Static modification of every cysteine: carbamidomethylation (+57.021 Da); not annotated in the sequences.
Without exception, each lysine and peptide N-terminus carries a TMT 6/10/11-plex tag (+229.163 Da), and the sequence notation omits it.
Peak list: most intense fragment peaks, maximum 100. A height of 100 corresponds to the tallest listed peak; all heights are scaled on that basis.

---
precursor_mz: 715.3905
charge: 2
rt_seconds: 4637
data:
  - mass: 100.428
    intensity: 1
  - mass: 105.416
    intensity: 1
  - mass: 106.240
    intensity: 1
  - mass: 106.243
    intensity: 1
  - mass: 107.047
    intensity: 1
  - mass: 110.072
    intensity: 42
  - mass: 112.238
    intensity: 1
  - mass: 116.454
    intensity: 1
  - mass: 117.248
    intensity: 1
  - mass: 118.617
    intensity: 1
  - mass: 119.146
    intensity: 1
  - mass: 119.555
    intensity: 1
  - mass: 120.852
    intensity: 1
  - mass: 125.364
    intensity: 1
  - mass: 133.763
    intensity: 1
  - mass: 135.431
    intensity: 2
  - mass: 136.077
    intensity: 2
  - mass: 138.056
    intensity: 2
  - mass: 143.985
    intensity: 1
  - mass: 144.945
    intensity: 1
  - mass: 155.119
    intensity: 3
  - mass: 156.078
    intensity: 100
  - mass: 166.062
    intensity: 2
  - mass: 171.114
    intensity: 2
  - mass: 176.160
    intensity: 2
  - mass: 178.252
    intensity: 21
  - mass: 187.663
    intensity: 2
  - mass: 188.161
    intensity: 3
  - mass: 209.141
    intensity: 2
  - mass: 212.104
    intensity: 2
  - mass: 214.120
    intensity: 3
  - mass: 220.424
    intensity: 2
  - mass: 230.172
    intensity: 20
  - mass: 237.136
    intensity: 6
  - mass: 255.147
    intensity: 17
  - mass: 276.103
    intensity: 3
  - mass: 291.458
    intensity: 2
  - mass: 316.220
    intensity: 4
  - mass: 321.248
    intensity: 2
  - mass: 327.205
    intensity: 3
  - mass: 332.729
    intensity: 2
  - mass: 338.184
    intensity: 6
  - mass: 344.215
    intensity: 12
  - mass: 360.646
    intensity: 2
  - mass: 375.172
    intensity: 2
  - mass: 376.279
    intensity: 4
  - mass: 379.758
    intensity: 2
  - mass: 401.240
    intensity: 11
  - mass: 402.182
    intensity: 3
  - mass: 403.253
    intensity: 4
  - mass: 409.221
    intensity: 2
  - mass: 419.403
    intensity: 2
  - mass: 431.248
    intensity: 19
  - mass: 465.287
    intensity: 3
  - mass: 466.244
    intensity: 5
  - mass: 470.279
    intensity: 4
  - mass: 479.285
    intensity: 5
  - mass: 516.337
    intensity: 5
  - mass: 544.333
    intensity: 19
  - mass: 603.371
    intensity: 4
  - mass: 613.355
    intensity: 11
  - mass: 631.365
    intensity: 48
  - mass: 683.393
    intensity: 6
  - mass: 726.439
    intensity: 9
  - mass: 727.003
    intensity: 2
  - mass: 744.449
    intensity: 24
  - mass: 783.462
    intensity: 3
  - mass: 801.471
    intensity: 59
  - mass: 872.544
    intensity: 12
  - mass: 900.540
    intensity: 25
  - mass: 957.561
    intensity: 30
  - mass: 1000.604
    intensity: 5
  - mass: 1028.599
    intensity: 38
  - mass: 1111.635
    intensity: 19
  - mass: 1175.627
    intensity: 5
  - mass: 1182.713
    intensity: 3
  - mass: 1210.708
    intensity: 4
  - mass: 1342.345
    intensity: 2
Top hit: NSLSIGVGAM[+15.9949]VH (confidence 99%)
Modified residues: oxidation on M10 | Molecular formula: C58[13C]4H105N16[15N]O19S | Precursor mass error: +4.7 ppm | Bond coverage: 11 of 11 | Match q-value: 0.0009 | Protein: Electron-transferring-flavoprotein dehydrogenase (Dhaf_2774, B8FX79) | Residues: 231-242 | Observed mass: 1428.766 Da | Termini: one end was not made by the enzyme | Order not shown by the fragments: none
Explained peaks:
* 156.078 = y1
* 255.147 = y2
* 402.182 = y3
* 344.215 = b1
* 431.248 = b2
* 544.333 = b3
* 631.365 = b4
* 744.449 = b5
* 801.471 = b6
* 900.540 = b7
* 957.561 = b8
* 1028.599 = b9
* 1175.627 = b10
* 237.136 = y2-H2O
* 338.184 = y3-CH4SO
* 409.221 = y4-CH4SO
* 466.244 = y5-CH4SO
* 613.355 = b4-H2O
* 726.439 = b5-H2O
* 783.462 = b6-H2O
* 1111.635 = b10-CH4SO
* 1210.708 = b11-CH4SO
* 316.220 = a1
* 403.253 = a2
* 516.337 = a3
* 603.371 = a4
* 872.544 = a7
* 1000.604 = a9
* 683.393 = p-CH4SO²⁺
* 171.114 = internal IG
* 214.120 = internal GVG
* 276.103 = internal GAM[+15.9949]
* 327.205 = internal IGVG
* 375.172 = internal VGAM[+15.9949]
* 401.240 = internal SLSI
* 110.072 = immonium H
* 230.172 = whole tag

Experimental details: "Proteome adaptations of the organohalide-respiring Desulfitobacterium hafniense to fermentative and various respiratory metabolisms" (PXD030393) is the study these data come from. Biological source: Desulfitobacterium hafniense DCB-2. Sample conditions: strain: DCB-2; material: cells; extract: OFF-Gel peptide fraction; fraction: 11. Digestion: trypsin. Mass spectrometer: Orbitrap Fusion Lumos. Fragmentation method: HCD.